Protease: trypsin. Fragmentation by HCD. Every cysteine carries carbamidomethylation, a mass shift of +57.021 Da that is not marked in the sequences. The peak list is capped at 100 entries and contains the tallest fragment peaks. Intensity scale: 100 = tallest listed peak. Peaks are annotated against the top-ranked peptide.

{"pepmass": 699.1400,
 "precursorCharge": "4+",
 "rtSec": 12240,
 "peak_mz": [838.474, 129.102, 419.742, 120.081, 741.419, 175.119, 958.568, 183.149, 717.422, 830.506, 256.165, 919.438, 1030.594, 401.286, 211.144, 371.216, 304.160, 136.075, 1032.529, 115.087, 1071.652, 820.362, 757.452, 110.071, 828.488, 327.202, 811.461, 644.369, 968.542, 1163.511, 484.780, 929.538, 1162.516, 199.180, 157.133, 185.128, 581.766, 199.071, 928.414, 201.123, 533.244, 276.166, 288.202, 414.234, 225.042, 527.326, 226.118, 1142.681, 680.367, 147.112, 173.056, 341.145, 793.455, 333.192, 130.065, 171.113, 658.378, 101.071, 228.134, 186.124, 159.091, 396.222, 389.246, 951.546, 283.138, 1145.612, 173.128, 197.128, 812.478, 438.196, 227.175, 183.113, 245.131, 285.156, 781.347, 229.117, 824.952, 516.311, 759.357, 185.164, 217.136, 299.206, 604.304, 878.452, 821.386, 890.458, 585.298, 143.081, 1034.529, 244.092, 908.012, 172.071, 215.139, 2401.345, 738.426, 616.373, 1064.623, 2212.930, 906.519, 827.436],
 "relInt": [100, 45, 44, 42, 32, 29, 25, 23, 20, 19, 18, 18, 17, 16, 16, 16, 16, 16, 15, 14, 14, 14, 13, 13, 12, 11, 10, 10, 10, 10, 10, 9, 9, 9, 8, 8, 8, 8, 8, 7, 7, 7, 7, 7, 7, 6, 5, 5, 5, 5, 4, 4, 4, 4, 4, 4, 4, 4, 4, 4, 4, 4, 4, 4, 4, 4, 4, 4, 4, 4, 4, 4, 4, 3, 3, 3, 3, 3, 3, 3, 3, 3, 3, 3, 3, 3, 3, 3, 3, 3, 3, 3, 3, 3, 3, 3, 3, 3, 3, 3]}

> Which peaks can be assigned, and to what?
y7 838.474; y7++ 419.742; imm. F 120.081; y6 741.419; y1 175.119; b9 919.438; y3 401.286; y6++ 371.216; b10 1032.529; a2 115.087; y5 644.369; y17-NH3++ 929.538; y2 288.202; LGDK internal 414.234; PQD internal 341.145; FGK internal 333.192; imm. Q 101.071; y8 951.546; b11 1145.612; PPQD internal 438.196; IGN internal 285.156; y4 516.311; b6 604.304; b2 143.081; y9 1064.623

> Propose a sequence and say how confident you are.
1) AAFGKESEVLIGNLGDKLIPPQDILR, probability 90%

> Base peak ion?
It is y7 at m/z 838.474: the last 7 residues (PPQDILR), charge 1+.